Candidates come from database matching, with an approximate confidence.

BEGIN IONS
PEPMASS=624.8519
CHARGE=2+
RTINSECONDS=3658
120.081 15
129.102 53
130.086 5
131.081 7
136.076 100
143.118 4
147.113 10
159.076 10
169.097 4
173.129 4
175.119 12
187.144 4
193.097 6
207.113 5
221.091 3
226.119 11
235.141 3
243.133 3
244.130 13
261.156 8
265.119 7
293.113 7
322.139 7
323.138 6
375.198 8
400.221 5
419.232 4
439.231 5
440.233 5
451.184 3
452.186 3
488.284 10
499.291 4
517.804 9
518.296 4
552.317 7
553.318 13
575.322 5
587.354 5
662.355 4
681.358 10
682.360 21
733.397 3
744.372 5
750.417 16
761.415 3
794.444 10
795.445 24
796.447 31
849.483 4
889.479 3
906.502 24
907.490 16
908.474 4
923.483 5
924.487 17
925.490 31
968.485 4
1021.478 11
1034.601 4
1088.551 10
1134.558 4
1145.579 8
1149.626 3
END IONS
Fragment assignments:
147.113	y1
261.156	y2
375.198	y3
488.284	y4
587.354	y5
750.417	y6
849.483	y7
906.502	y8
1034.601	y9
517.804	y9 2+
1149.626	y10
575.322	y10 2+
400.221	b4
499.291	b5
662.355	b6
761.415	b7
129.102	y1-H2O
130.086	y1-NH3
244.130	y2-NH3
733.397	y6-NH3
889.479	y8-NH3
419.232	int GVYV
136.076	immonium Y
Top candidate: VDKGVYVLNNK (near certain, 99%)
PTMs: none | Molecular formula: C56H93N15O17 | Theoretical neutral mass: 1247.6874 Da | Intensity explained: 45% | Cleavages seen: 10 of 10 | Species: Dicentrarchus labrax | Observed mass: 1247.689 Da | Specificity: one end was not made by the enzyme | Residues whose order the peaks leave open: none

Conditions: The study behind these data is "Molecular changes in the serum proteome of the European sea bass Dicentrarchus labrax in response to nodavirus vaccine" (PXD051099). The sample was sourced from Dicentrarchus labrax. Experimental condition: material: blood serum. Digest: trypsin. Which instrument? Orbitrap Exploris 480.